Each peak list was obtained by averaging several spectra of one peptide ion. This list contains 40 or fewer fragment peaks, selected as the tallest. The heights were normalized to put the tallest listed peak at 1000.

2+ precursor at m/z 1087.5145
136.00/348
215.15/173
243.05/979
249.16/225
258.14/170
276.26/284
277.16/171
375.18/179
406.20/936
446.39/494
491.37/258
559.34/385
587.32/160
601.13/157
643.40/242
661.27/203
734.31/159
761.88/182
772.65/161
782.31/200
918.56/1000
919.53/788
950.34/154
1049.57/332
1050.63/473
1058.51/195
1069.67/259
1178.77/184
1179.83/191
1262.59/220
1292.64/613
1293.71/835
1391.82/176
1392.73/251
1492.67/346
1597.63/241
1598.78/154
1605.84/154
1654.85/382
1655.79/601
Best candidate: IEYLGGC[Methylthio]VN[Deamidated]EMPYVLAVEK (99%)
Explained intensity: 59%; Bond coverage: 13 of 18; Source protein: NADH-quinone oxidoreductase subunit C/D (nuoC, P33599); Protein positions: 271-289; Protein's organism: Escherichia coli; Order not shown by the fragments: I1-E2, G6-C7, P12-V14, E18-K19
Fragment matches: y8 918.56, b2 243.05, b3 406.20, y11 1293.71, y15 1655.79, y4 446.39, y5 559.34, Imm-Y 136.00, y9 1049.57, y2 276.26, a4 491.37, y12 1392.73, b14-H2O 1597.63, b7 782.31, y10 1178.77, y3 375.18, a2 215.15, y2-H2O 258.14, y14 1598.78

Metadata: organism=Escherichia coli. Fragment ions were generated by HCD. Fragment tolerance: 0.5 m/z.